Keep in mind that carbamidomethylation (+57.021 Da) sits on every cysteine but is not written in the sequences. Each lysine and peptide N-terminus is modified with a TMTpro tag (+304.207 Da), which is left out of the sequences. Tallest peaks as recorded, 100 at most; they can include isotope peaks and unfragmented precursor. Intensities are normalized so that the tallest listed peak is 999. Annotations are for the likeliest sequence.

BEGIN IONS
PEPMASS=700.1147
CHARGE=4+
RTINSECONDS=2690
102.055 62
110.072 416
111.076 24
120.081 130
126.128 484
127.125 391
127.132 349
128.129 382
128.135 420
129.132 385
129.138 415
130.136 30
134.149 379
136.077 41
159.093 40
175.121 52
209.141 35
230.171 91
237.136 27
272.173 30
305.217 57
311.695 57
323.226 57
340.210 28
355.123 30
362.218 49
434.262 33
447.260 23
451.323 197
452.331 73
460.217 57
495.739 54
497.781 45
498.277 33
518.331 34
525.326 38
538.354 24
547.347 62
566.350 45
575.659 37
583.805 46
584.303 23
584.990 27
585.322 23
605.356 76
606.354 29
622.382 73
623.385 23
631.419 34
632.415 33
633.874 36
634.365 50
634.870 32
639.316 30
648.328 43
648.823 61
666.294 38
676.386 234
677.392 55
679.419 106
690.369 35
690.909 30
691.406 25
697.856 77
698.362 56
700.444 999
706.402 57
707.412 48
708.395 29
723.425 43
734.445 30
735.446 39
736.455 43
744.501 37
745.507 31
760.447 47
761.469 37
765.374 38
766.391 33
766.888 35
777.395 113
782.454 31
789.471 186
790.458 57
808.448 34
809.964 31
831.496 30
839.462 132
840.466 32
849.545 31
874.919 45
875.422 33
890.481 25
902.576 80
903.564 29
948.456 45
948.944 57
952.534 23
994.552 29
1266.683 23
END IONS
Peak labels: 126.128 [reporter ion]; 128.135 [reporter ion]; 110.072 [immonium H]; 129.138 [reporter ion]; 127.125 [reporter ion]; 129.132 [reporter ion]; 128.129 [reporter ion]; 134.149 [reporter ion]; 127.132 [reporter ion]; 676.386 [b3]; 789.471 [b4]; 120.081 [immonium F]; 902.576 [b5]; 697.856 [y13++]; 605.356 [y5-NH3]; 622.382 [y5]; 102.055 [immonium E]; 547.347 [b2]; 648.823 [y12++ 13C]; 311.695 [y5++]; 706.402 [y6-NH3]; 305.217 [intact tag]; 698.362 [y13++ 13C]; 677.392 [b3 13C]; 175.121 [y1]; 362.218 [y6++]; 583.805 [y11++]; 497.781 [y9++]; 874.919 [y16++]; 948.456 [y17++]; 723.425 [y6]; 648.328 [y12++]; 525.326 [y4]; 209.141 [internal-HV-CO]; 766.888 [y14++ 13C]; 766.391 [y14++]; 875.422 [y16++ 13C]; 434.262 [b1]; 355.123 [internal-GCH]; 272.173 [y2]; 130.136 [reporter ion]; 639.316 [y12-H2O++]; 606.354 [y5-NH3 13C]; 994.552 [y9]; 237.136 [internal-HV]; 111.076 [immonium H 13C]; 584.303 [y11++ 13C]; 1266.683 [b8]; 623.385 [y5 13C]
Candidate sequences:
1. ELELLFGCHVEGDAAETPPRPR, probability 99%
Molecular formula: C116[13C]7H194N32[15N]2O38S; Calculated mass: 2796.4190 Da; Precursor mass error: +3.8 ppm; Share of listed intensity explained: 64%; Bond coverage: 16 of 21; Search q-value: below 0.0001; Protein match: Dual specificity mitogen-activated protein kinase kinase 1 (Map2k1, P31938); Position in protein: 270-291; Species: Mus musculus; Neutral mass: 2796.430 Da

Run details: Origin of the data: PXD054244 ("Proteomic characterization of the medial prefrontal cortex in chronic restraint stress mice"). The sample originates from Mus musculus. Experimental condition: material: medial prefrontal cortex. Cleaved with trypsin. The experiment used Orbitrap Fusion Lumos as its mass spectrometer.